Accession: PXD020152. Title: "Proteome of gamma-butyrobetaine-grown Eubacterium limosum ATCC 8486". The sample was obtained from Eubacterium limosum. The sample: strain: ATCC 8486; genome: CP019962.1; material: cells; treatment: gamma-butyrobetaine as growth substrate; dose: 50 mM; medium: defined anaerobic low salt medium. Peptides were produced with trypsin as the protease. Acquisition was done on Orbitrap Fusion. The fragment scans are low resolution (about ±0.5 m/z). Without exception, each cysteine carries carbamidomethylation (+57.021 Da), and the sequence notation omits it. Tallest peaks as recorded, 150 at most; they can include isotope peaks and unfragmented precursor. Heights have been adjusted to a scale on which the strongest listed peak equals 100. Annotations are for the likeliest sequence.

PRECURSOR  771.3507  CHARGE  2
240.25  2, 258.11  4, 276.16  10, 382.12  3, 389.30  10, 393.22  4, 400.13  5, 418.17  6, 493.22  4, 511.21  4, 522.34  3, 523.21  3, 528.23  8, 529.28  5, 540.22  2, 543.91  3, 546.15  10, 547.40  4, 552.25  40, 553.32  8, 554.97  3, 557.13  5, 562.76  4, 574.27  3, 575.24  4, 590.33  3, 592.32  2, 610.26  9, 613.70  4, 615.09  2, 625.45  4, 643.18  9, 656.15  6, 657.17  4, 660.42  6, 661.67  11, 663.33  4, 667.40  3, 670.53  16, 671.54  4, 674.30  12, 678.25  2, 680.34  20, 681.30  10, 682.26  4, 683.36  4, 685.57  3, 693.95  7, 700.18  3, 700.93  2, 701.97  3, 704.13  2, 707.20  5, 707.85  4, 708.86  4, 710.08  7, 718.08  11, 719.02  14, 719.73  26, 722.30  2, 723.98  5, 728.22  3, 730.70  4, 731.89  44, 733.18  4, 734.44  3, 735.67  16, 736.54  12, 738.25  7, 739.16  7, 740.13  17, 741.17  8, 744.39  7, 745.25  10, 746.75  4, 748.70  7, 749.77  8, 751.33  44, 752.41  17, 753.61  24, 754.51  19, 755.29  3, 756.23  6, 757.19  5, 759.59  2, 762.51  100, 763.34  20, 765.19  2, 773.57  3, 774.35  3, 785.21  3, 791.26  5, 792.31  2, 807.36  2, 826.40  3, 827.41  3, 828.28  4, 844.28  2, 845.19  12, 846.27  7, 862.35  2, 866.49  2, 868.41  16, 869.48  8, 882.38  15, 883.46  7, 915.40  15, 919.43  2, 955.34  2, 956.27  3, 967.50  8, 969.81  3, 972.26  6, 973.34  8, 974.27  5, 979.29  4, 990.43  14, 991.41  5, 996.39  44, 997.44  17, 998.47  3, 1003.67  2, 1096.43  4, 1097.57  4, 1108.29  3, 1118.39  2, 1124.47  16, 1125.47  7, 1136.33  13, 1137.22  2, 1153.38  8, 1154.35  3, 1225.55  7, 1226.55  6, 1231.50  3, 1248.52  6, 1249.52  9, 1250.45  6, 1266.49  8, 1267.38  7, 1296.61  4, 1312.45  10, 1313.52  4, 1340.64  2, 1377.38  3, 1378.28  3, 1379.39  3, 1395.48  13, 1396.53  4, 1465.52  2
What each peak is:
* 258.11 = y2-H2O
* 276.16 = y2
* 389.30 = y3
* 400.13 = b4-H2O
* 418.17 = b4
* 528.23 = b5-H2O
* 546.15 = b5
* 552.25 = y4
* 553.32 = y4 isotope
* 643.18 = b6-NH3
* 663.33 = y5-NH3
* 670.53 = y11++
* 680.34 = y5
* 681.30 = y5 isotope
* 751.33 = y6
* 752.41 = y6 isotope
* 762.51 = precursor-H2O++
* 791.26 = b7
* 792.31 = b7 isotope
* 844.28 = b8-H2O
* 845.19 = b8-NH3
* 846.27 = b8-NH3 isotope
* 862.35 = b8
* 882.38 = y7
* 883.46 = y7 isotope
* 973.34 = b9-NH3
* 974.27 = b9-NH3 isotope
* 990.43 = b9
* 991.41 = b9 isotope
* 996.39 = y8
* 997.44 = y8 isotope
* 1124.47 = y9
* 1125.47 = y9 isotope
* 1136.33 = b10-NH3
* 1137.22 = b10-NH3 isotope
* 1153.38 = b10
* 1154.35 = b10 isotope
* 1225.55 = y10
* 1226.55 = y10 isotope
* 1248.52 = b11-H2O
* 1249.52 = b11-NH3
* 1250.45 = b11-NH3 isotope
* 1266.49 = b11
* 1267.38 = b11 isotope
* 1395.48 = b12
* 1396.53 = b12 isotope
Peptide: SDNTQNMAQYIEK
Confidence: almost certain
Formula: C63H100N18O25S | Error: +2.6 ppm | Cleavages seen: 11 of 12 | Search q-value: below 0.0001 | From protein: Acetylglutamate kinase (argB, A0AAC9W4K4) | Location: 2-14